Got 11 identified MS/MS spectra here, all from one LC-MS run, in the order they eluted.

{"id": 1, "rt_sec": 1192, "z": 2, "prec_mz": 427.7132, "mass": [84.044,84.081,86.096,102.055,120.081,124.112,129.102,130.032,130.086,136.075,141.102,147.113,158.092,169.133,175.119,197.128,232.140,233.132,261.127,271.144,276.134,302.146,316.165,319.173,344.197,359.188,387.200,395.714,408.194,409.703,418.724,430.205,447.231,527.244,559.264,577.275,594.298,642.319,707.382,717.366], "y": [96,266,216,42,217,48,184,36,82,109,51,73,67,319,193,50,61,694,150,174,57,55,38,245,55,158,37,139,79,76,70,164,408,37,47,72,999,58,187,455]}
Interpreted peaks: {"Imm-Q-NH3": 84.044, "Imm-L/I": 86.096, "Imm-F": 120.081, "y1-NH3": 158.092, "y1": 175.119, "b2-CH4SO": 197.128, "y2": 232.140, "a2": 233.132, "b2": 261.127, "internal FQ": 276.134, "y3-NH3": 302.146, "y3": 319.173, "b3-CH4SO": 344.197, "precursor-CH4SO(2+)": 395.714, "b3": 408.194, "y4-NH3": 430.205, "y4": 447.231, "y5-NH3": 577.275, "y5": 594.298, "y6": 707.382}
Proposed peptides:
1) M(+15.99)LFQSGR - 0.99
Molecular formula: C36H59N11O11S
Cleavages seen: 6 of 6

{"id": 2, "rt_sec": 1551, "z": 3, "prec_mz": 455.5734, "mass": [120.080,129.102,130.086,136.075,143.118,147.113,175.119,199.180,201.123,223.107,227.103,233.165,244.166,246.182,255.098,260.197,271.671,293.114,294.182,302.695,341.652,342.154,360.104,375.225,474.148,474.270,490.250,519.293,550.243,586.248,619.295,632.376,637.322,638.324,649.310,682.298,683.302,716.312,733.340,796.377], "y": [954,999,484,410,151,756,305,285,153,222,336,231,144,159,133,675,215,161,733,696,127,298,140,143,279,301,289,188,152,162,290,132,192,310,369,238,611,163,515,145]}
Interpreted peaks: {"Imm-F": 120.080, "b2(2+)": 129.102, "y1-NH3": 130.086, "y1": 147.113, "y2": 260.197, "internal EDD": 360.104, "y3": 375.225, "internal NEDD": 474.148, "y4": 490.250, "b4": 519.293, "y5": 619.295, "b5": 632.376, "y6-NH3": 716.312, "y6": 733.340}
Proposed peptides:
1) KKDFINEDDIK - 0.99
Molecular formula: C60H97N15O21
Cleavages seen: 8 of 10

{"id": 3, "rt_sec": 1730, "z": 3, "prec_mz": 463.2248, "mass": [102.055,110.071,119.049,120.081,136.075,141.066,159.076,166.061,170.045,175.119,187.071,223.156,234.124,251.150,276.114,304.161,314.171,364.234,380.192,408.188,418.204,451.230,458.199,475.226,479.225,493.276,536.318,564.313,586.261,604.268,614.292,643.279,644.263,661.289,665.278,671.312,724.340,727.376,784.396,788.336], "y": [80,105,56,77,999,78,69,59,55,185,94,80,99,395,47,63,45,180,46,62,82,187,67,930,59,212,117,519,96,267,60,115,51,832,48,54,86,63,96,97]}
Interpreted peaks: {"Imm-E": 102.055, "Imm-H": 110.071, "Imm-Y": 136.075, "internal GE-CO": 159.076, "y1": 175.119, "internal GE": 187.071, "a2": 223.156, "b2": 251.150, "y2": 304.161, "internal IEA": 314.171, "b3": 364.234, "internal HIE": 380.192, "y3": 418.204, "internal HIEA": 451.230, "y4-NH3": 458.199, "y4": 475.226, "b4": 493.276, "a5": 536.318, "b5": 564.313, "y5-H2O": 586.261, "y5": 604.268, "y6-H2O": 643.279, "y6-NH3": 644.263, "y6": 661.289, "b6": 727.376, "b7": 784.396}
Proposed peptides:
1) IHIEAYGEGNER - 0.99
Molecular formula: C59H90N18O21
Cleavages seen: 10 of 11

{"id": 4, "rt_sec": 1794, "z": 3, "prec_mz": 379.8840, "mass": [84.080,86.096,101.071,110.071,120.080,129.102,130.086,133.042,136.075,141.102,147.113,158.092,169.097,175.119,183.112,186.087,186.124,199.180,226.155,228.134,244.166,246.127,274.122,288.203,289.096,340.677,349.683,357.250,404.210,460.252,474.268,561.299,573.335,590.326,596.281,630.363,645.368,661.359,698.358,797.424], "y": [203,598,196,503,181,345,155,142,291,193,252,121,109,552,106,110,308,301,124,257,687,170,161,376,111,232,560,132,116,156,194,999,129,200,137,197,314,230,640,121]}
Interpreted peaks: {"Imm-L/I": 86.096, "Imm-H": 110.071, "y1-NH3": 158.092, "y1": 175.119, "a2": 199.180, "internal LN": 228.134, "y6-H2O(2+)": 340.677, "y6(2+)": 349.683, "y4": 474.268, "y5": 561.299, "y6": 698.358, "y7": 797.424}
Proposed peptides:
1) LLNVHSVAER - 0.99
Molecular formula: C49H84N16O15
Cleavages seen: 5 of 9

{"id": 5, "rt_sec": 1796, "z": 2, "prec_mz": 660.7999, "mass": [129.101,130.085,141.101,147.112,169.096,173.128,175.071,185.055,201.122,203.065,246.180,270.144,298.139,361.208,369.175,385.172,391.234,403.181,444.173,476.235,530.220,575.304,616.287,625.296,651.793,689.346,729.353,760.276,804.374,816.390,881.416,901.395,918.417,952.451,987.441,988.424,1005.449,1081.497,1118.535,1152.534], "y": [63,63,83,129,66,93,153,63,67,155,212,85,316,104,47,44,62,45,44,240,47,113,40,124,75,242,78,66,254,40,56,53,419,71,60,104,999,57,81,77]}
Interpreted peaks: {"y1-H2O": 129.101, "y1-NH3": 130.085, "y1": 147.112, "internal SL-CO": 173.128, "a2": 175.071, "b2-H2O": 185.055, "internal SL": 201.122, "b2": 203.065, "y2": 246.180, "b3-H2O": 298.139, "y3": 361.208, "b4-H2O": 385.172, "b4": 403.181, "internal DNVD": 444.173, "y4": 476.235, "y5": 575.304, "precursor-H2O(2+)": 651.793, "y6": 689.346, "y7": 804.374, "y8-NH3": 901.395, "y8": 918.417, "y9-H2O": 987.441, "y9-NH3": 988.424, "y9": 1005.449, "y10": 1118.535}
Proposed peptides:
1) DSLSNDNVDDVK - 0.99
Molecular formula: C52H85N15O25
Cleavages seen: 10 of 11

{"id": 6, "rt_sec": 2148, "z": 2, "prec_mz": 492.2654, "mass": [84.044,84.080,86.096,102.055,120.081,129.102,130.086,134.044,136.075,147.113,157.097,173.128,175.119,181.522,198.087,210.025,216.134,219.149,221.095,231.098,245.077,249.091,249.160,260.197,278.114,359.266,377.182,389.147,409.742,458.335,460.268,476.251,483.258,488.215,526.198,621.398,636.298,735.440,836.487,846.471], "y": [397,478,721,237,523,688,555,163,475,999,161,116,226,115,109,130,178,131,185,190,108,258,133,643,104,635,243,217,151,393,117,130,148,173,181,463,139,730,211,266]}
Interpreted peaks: {"Imm-K-NH3": 84.080, "Imm-L/I": 86.096, "y1-H2O": 129.102, "y1-NH3": 130.086, "Imm-Y": 136.075, "y1": 147.113, "a2": 221.095, "b2": 249.091, "y2": 260.197, "internal NY": 278.114, "y3": 359.266, "internal NYV": 377.182, "y7-H2O(2+)": 409.742, "y4": 458.335, "precursor-CH4SO(2+)": 460.268, "internal NYVV": 476.251, "precursor-H2O(2+)": 483.258, "b4": 526.198, "y5": 621.398, "y6": 735.440, "y7": 836.487}
Proposed peptides:
1) M(+15.99)TNYVVLK - 0.99
Molecular formula: C44H74N10O13S
Cleavages seen: 7 of 7

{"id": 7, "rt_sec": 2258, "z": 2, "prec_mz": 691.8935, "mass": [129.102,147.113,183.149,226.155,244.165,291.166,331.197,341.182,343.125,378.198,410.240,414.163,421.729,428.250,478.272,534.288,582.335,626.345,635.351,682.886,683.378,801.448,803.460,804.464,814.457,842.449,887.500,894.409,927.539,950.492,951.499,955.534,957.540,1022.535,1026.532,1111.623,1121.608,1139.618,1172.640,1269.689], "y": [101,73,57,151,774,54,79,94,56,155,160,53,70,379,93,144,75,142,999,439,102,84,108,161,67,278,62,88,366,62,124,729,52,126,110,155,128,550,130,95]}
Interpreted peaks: {"y1-H2O": 129.102, "y1": 147.113, "a2": 183.149, "y2-H2O": 226.155, "y2": 244.165, "y3": 331.197, "y4-H2O": 410.240, "b7(2+)": 421.729, "y4": 428.250, "b8(2+)": 478.272, "b5": 582.335, "y11-H2O(2+)": 626.345, "y11(2+)": 635.351, "precursor-H2O(2+)": 682.886, "precursor-NH3(2+)": 683.378, "y7": 801.448, "a7": 814.457, "b7": 842.449, "a8": 927.539, "b8": 955.534, "a10": 1111.623, "b10-H2O": 1121.608, "b10": 1139.618, "y10": 1172.640, "y11": 1269.689}
Proposed peptides:
1) IPSQRPYIPSPK - 0.99
Molecular formula: C64H103N17O17
Cleavages seen: 8 of 11
Probable second peptide in the scan: DSGTAM(+15.99)LGVGVSSGK, 2+, precursor 691.34. Ions: y3 291.166, y4 378.198, y6 534.288, y9 803.460, y10 950.492

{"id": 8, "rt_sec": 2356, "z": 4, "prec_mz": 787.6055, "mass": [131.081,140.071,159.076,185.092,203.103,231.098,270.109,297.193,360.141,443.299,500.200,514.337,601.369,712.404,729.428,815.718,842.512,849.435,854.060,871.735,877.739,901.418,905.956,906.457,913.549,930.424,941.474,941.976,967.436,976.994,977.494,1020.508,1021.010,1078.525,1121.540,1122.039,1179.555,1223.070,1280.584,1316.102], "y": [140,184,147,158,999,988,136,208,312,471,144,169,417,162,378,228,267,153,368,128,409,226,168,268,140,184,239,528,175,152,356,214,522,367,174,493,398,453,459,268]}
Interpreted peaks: {"internal SA-CO": 131.081, "internal SA": 159.076, "a2": 203.103, "b2": 231.098, "internal PAK": 297.193, "b3": 360.141, "y4": 443.299, "b5-H2O": 500.200, "y5": 514.337, "y6": 601.369, "y7-NH3": 712.404, "y7": 729.428, "y8": 842.512, "y16(2+)": 905.956, "y16(2+) M+1": 906.457, "y9": 913.549, "y17(2+)": 941.474, "y17(2+) M+1": 941.976, "y18(2+)": 976.994, "y19(2+)": 1020.508, "y21(2+)": 1121.540}
Proposed peptides:
1) TEESAADSDSDSAANYKDTM(+15.99)EALQSAPAKK - 0.90
Molecular formula: C127H203N35O56S
Cleavages seen: 13 of 29

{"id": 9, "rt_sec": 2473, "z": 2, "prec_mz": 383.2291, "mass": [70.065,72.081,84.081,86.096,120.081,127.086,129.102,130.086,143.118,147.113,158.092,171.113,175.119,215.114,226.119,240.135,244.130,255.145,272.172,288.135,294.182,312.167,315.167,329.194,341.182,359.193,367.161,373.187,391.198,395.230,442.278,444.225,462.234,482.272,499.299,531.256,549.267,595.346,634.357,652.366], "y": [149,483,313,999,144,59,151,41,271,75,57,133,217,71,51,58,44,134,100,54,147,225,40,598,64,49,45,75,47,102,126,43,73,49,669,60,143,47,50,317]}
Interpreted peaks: {"Imm-K-NH3": 84.081, "Imm-L/I": 86.096, "Imm-F": 120.081, "y1-H2O": 129.102, "y1-NH3": 130.086, "a2": 143.118, "y1": 147.113, "b2": 171.113, "b3-H2O": 240.135, "y2": 294.182, "internal GSLT": 359.193, "y3": 395.230, "y5": 595.346, "y6-H2O": 634.357, "y6": 652.366}
Proposed peptides:
1) IGSLTFK - 0.98
Molecular formula: C36H60N8O10
Cleavages seen: 5 of 6
Probable second peptide in the scan: DKFSAVGLGPR, 3+, precursor 382.88. Ions: y1 175.119, b2 244.130, y2 272.172, y3 329.194, b3 391.198, y4 442.278, y5 499.299, b5 549.267

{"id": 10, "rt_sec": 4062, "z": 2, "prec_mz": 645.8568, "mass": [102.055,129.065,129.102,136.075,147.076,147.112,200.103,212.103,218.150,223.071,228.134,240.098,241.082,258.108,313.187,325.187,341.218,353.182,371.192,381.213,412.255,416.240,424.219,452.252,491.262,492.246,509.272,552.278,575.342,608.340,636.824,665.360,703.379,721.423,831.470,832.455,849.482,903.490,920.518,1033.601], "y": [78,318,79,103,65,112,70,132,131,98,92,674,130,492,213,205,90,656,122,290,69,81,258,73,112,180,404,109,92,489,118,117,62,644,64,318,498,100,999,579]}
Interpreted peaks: {"a1": 102.055, "y1-H2O": 129.102, "Imm-Y": 136.075, "y1": 147.112, "internal AQ": 200.103, "y2": 218.150, "internal VQ": 228.134, "b2-H2O": 240.098, "b2-NH3": 241.082, "b2": 258.108, "internal QLA": 313.187, "internal QLV": 341.218, "b3-H2O": 353.182, "b3": 371.192, "y3": 381.213, "internal AQLV": 412.255, "b4-H2O": 424.219, "y8-NH3(2+)": 452.252, "y4-H2O": 491.262, "y4-NH3": 492.246, "y4": 509.272, "b5-H2O": 552.278, "y5": 608.340, "b6-H2O": 665.360, "y6": 721.423, "y7-NH3": 832.455, "y7": 849.482, "y8-NH3": 903.490, "y8": 920.518, "y9": 1033.601}
Proposed peptides:
1) EQLAQLVQYAK - 0.99
Molecular formula: C58H95N15O18
Cleavages seen: 9 of 10

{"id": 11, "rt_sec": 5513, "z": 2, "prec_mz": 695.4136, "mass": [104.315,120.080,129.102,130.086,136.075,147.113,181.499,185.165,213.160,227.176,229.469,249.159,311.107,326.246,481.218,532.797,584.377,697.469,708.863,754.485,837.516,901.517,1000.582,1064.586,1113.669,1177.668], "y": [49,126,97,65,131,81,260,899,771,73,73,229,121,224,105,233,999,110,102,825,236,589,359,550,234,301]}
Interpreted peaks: {"y1-H2O": 129.102, "y1-NH3": 130.086, "Imm-Y": 136.075, "y1": 147.113, "a2": 185.165, "b2": 213.160, "internal II": 227.176, "internal YM(+15.99)": 311.107, "b3": 326.246, "y9(2+)": 532.797, "y5": 584.377, "y6": 697.469, "y7": 754.485, "y8-CH4SO": 837.516, "y8": 901.517, "y9-CH4SO": 1000.582, "y9": 1064.586, "y10-CH4SO": 1113.669, "y10": 1177.668}
Proposed peptides:
1) VIIYM(+15.99)GLPNLLK - 0.99
Molecular formula: C66H112N14O16S
Cleavages seen: 7 of 11

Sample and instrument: Source species: Lathyrus oleraceus. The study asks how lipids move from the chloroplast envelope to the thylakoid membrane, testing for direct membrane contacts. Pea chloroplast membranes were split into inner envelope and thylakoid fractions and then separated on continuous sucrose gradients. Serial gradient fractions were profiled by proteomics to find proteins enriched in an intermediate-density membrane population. Protein digestion was performed with trypsin. Measurements were performed with Orbitrap Eclipse as the instrument.